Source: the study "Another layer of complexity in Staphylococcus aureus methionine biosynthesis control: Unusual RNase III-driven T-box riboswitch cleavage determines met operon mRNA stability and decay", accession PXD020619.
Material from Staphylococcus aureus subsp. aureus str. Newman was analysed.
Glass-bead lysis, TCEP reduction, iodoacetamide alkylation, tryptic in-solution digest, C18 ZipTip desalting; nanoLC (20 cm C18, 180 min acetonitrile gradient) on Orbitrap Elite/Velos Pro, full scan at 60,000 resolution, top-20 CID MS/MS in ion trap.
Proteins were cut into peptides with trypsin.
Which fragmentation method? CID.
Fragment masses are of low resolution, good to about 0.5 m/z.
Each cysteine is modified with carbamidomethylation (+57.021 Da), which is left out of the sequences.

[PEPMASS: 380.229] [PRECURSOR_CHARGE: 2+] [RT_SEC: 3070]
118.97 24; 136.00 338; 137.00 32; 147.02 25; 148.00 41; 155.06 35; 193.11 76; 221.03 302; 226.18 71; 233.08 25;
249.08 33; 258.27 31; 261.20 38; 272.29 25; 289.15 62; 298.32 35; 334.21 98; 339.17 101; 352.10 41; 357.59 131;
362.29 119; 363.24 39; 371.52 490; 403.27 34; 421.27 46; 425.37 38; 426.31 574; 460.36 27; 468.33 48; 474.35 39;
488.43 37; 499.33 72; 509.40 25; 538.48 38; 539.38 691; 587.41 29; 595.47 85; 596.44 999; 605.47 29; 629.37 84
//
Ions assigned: 155.06 [y(1)], 226.18 [y(2)], 339.17 [y(3)], 426.31 [y(4)], 539.38 [y(5)], 596.44 [y(6)], 221.03 [b(2)], 334.21 [b(3)], 421.27 [b(4)], 605.47 [b(6)], 403.27 [b(4)-18], 587.41 [b(6)-18], 193.11 [a(2)], 371.52 [prec-18^2]
Putative peptide: YGISIAK[Label:13C(6)15N(2)] (firm, 99%)
PTMs: a heavy SILAC label on K7; Calculated monoisotopic mass: 758.4418 Da; Matched intensity: 70%; Bonds covered: 6 of 6; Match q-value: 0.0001; Precursor neutral mass: 758.443 Da